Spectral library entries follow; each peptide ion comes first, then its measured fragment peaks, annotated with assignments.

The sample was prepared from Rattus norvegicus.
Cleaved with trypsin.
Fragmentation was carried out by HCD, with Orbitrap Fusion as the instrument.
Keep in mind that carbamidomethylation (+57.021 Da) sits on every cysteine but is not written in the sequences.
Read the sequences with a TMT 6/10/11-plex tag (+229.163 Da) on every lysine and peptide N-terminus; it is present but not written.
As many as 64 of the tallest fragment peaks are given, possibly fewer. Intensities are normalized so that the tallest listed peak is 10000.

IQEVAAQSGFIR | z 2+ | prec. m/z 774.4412
120.081 Th / 1266 <imm F>
136.076 Th / 624
158.092 Th / 660 <y1-NH3>
169.097 Th / 293
172.108 Th / 220
173.092 Th / 207
173.150 Th / 381
175.119 Th / 1313 <y1>
175.156 Th / 213
176.160 Th / 381
186.153 Th / 617
188.160 Th / 1068
198.087 Th / 275
213.087 Th / 309
215.114 Th / 497
229.167 Th / 293
230.170 Th / 10000 <tag ion>
232.140 Th / 2910
233.165 Th / 239
238.119 Th / 226
248.181 Th / 903
258.109 Th / 282
258.119 Th / 428
271.176 Th / 268 <y2-NH3>
273.212 Th / 1783
301.133 Th / 248
301.162 Th / 490
301.207 Th / 3450
301.244 Th / 699
315.259 Th / 646 <a1>
329.128 Th / 490
329.239 Th / 764
330.142 Th / 213
343.255 Th / 908 <b1>
347.168 Th / 281
357.178 Th / 246
365.239 Th / 428
372.282 Th / 495
376.151 Th / 252
376.276 Th / 1215
400.276 Th / 1321
420.282 Th / 563
445.261 Th / 214
447.314 Th / 397
448.277 Th / 1096
463.308 Th / 508
471.313 Th / 534 <b2>
528.336 Th / 434
535.345 Th / 231
563.339 Th / 329
567.349 Th / 512
572.361 Th / 466 <a3>
576.356 Th / 234
595.345 Th / 592
600.356 Th / 1124 <b3>
659.375 Th / 354
675.378 Th / 337
699.425 Th / 651 <b4>
746.407 Th / 398
770.462 Th / 711 <b5>
841.497 Th / 392 <b6>
859.492 Th / 258
985.521 Th / 219
1205.627 Th / 247 <y11>
Probability: 99%

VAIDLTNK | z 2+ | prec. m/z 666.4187
120.080 Th / 155
133.043 Th / 137
157.133 Th / 203
173.149 Th / 312
175.156 Th / 258
176.159 Th / 399
186.153 Th / 350
188.159 Th / 690
201.123 Th / 150 <internal ID-CO>
229.118 Th / 122 <internal ID>
229.166 Th / 167
229.186 Th / 141
230.170 Th / 10000 <tag ion>
230.176 Th / 457
248.180 Th / 925
300.155 Th / 491 <internal AID>
301.243 Th / 2388 <a1>
313.244 Th / 247
315.259 Th / 249
328.254 Th / 261
329.239 Th / 2976 <b1>
343.254 Th / 309
365.239 Th / 168
372.281 Th / 505 <a2>
376.276 Th / 2069 <y1>
400.276 Th / 3508 <b2>
444.302 Th / 767
447.313 Th / 597
473.292 Th / 244 <y2-NH3>
485.365 Th / 451 <a3>
490.319 Th / 1266 <y2>
500.304 Th / 154
513.360 Th / 1149 <b3>
529.391 Th / 225
539.376 Th / 167
556.403 Th / 190
557.386 Th / 933
591.367 Th / 1353 <y3>
607.344 Th / 533
628.387 Th / 4551 <b4>
670.471 Th / 529
704.451 Th / 1998 <y4>
713.477 Th / 164 <a5>
716.378 Th / 127
727.492 Th / 268
741.471 Th / 915 <b5>
767.374 Th / 174
784.513 Th / 137
802.452 Th / 131 <y5-NH3>
814.525 Th / 146 <a6>
819.478 Th / 1129 <y5>
824.509 Th / 151 <b6-H2O>
842.520 Th / 457 <b6>
932.562 Th / 570 <y6>
956.562 Th / 560 <b7>
957.552 Th / 341
974.572 Th / 300
1003.599 Th / 1354 <y7>
1102.668 Th / 325
1156.682 Th / 167
1159.691 Th / 194
1173.706 Th / 691
1174.704 Th / 881
1176.714 Th / 547
Probability: 99%

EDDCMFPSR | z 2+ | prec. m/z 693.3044
120.081 Th / 3562 <imm F>
158.092 Th / 1691 <y1-NH3>
159.092 Th / 1680
173.128 Th / 7476
175.119 Th / 5015 <y1>
185.092 Th / 879
188.160 Th / 948
198.632 Th / 878
201.123 Th / 1575
216.098 Th / 880
230.170 Th / 10000 <tag ion>
245.125 Th / 1136 <y2-NH3>
248.181 Th / 2196
255.145 Th / 3525
272.172 Th / 3728
287.192 Th / 1515
331.218 Th / 1165 <a1>
342.177 Th / 3806 <y3-NH3>
343.190 Th / 1023
345.198 Th / 1348
359.204 Th / 1837 <y3>
376.276 Th / 4463
391.092 Th / 1263 <internal DDC>
391.698 Th / 1897
396.256 Th / 2173
400.211 Th / 1958
400.713 Th / 2744
414.209 Th / 2747
416.271 Th / 871
424.251 Th / 3728
444.266 Th / 1082
448.719 Th / 1304
449.221 Th / 2666
458.227 Th / 1495
473.329 Th / 1415
474.240 Th / 2118 <b2>
487.308 Th / 851
489.246 Th / 854 <y4-NH3>
499.299 Th / 4331
505.319 Th / 2267
506.272 Th / 845 <y4>
573.309 Th / 1282
589.267 Th / 5767 <b3>
606.294 Th / 908
614.326 Th / 2993
618.402 Th / 1460
658.289 Th / 1406
721.303 Th / 2607 <a4>
729.352 Th / 2661
749.297 Th / 6118 <b4>
797.343 Th / 4009 <y6>
827.410 Th / 809
842.437 Th / 2314
852.342 Th / 2549 <a5>
880.338 Th / 3027 <b5>
912.370 Th / 2644 <y7>
953.467 Th / 910
970.494 Th / 1020
999.409 Th / 1443 <a6>
1027.400 Th / 1517 <b6>
1098.551 Th / 934
1185.585 Th / 1225
1227.474 Th / 1091
1228.474 Th / 1290
Probability: 99%

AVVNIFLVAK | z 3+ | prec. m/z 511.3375
120.080 Th / 4490 <imm F>
136.075 Th / 301
159.091 Th / 254
183.149 Th / 259
185.165 Th / 336
225.196 Th / 243
230.170 Th / 2321 <tag ion>
233.165 Th / 401 <internal IF-CO>
248.180 Th / 660
253.191 Th / 269
261.160 Th / 224 <internal IF>
284.710 Th / 1237
298.708 Th / 626
301.207 Th / 858 <b1>
315.259 Th / 370
334.244 Th / 2529
343.254 Th / 809
344.249 Th / 562
347.750 Th / 457
348.242 Th / 963
352.259 Th / 247
365.239 Th / 319
369.245 Th / 698
372.281 Th / 332 <a2>
376.276 Th / 2625 <y1>
386.271 Th / 552
390.787 Th / 1901
398.182 Th / 519
400.276 Th / 2111 <b2>
404.292 Th / 375
404.784 Th / 1166
413.297 Th / 1445
440.307 Th / 475
446.309 Th / 248
447.313 Th / 5352 <y2>
454.816 Th / 1650
468.813 Th / 1348
471.349 Th / 239 <a3>
483.349 Th / 429
499.344 Th / 2317 <b3>
546.382 Th / 3999 <y3>
551.387 Th / 262
579.382 Th / 1072
585.392 Th / 583 <a4>
596.409 Th / 383
612.385 Th / 322
613.387 Th / 10000 <b4>
615.859 Th / 276
650.455 Th / 298
659.465 Th / 1864 <y4>
667.482 Th / 692
672.401 Th / 229
678.450 Th / 867
695.476 Th / 840
698.476 Th / 984 <a5>
726.471 Th / 4663 <b5>
780.565 Th / 1074
791.535 Th / 302
806.533 Th / 348 <y5>
808.560 Th / 911
825.588 Th / 355
873.539 Th / 1514 <b6>
908.624 Th / 851
936.619 Th / 550
Probability: 99%

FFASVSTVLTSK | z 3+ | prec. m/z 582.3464
120.081 Th / 584 <imm F>
153.066 Th / 293
159.113 Th / 338
171.076 Th / 720
173.128 Th / 655 <internal TV-CO>
183.149 Th / 677
185.165 Th / 302
201.123 Th / 324 <internal TV>
215.139 Th / 366 <internal LT>
224.139 Th / 680
230.170 Th / 3782 <tag ion>
248.181 Th / 1123
256.129 Th / 760
270.145 Th / 348
332.687 Th / 904
341.200 Th / 308
349.244 Th / 347 <a1>
365.239 Th / 1503
368.224 Th / 363
373.245 Th / 922
376.276 Th / 4580 <y1>
377.239 Th / 1776 <b1>
382.221 Th / 757
416.732 Th / 302
425.737 Th / 780
445.298 Th / 399 <y2-H2O>
463.308 Th / 6650 <y2>
467.256 Th / 365
478.250 Th / 358
496.313 Th / 391 <a2>
502.793 Th / 303
520.330 Th / 306
524.308 Th / 2534 <b2>
528.335 Th / 511
536.307 Th / 747
546.346 Th / 490 <y3-H2O>
564.356 Th / 9834 <y3>
567.350 Th / 431 <a3>
570.382 Th / 314
574.340 Th / 785
595.345 Th / 4463 <b3>
654.382 Th / 706 <a4>
659.430 Th / 1024 <y4-H2O>
664.366 Th / 5273 <b4-H2O>
675.357 Th / 1121
677.440 Th / 5488 <y4>
682.377 Th / 10000 <b4>
753.450 Th / 861 <a5>
763.435 Th / 1042 <b5-H2O>
768.923 Th / 510
776.508 Th / 679 <y5>
781.445 Th / 2764 <b5>
788.441 Th / 379
797.509 Th / 325
850.467 Th / 2681 <b6-H2O>
868.477 Th / 1859 <b6>
907.488 Th / 345
925.499 Th / 355
933.503 Th / 1501
941.530 Th / 391 <a7>
951.514 Th / 4441 <b7-H2O>
969.525 Th / 1176 <b7>
974.505 Th / 744
1050.582 Th / 425 <b8-H2O>
Probability: 99%

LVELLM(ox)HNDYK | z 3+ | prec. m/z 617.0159
120.081 Th / 1364
136.076 Th / 492 <imm Y>
159.092 Th / 435
173.149 Th / 319
175.119 Th / 576
186.153 Th / 289
193.108 Th / 538
197.128 Th / 291
199.108 Th / 321
221.103 Th / 799
229.118 Th / 355 <internal VE>
229.167 Th / 301
230.170 Th / 6855 <tag ion>
230.176 Th / 319
246.165 Th / 354
248.181 Th / 3110
252.109 Th / 723 <internal HN>
315.260 Th / 1133 <a1>
343.255 Th / 2496 <b1>
365.239 Th / 776
367.136 Th / 561 <internal HND>
376.276 Th / 4316 <y1>
386.261 Th / 320
414.329 Th / 437 <a2>
430.287 Th / 316
442.323 Th / 2107 <b2>
444.725 Th / 822 <y5-NH3^2>
453.238 Th / 1699 <y5^2>
473.330 Th / 305
486.243 Th / 372
489.361 Th / 513
494.757 Th / 325
495.322 Th / 977
509.319 Th / 308
539.340 Th / 5532 <y2>
543.371 Th / 813 <a3>
566.341 Th / 448
570.362 Th / 267
571.366 Th / 10000 <b3>
576.333 Th / 309
590.007 Th / 887
595.682 Th / 967 <precursor-CH4SO^3>
622.831 Th / 267
623.854 Th / 797
627.342 Th / 365
649.392 Th / 358
654.367 Th / 3508 <y3>
655.853 Th / 753 <b9^2>
656.455 Th / 1230 <a4>
684.450 Th / 9717 <b4>
691.373 Th / 370
703.492 Th / 318
734.357 Th / 290
751.384 Th / 969 <y4-NH3>
768.410 Th / 5493 <y4>
769.539 Th / 760 <a5>
779.377 Th / 562
797.534 Th / 5410 <b5>
814.458 Th / 320
837.963 Th / 314
880.571 Th / 3105 <b6-CH4SO>
905.469 Th / 1421 <y5>
944.569 Th / 778 <b6>
988.506 Th / 829 <y6-CH4SO>
Probability: 99%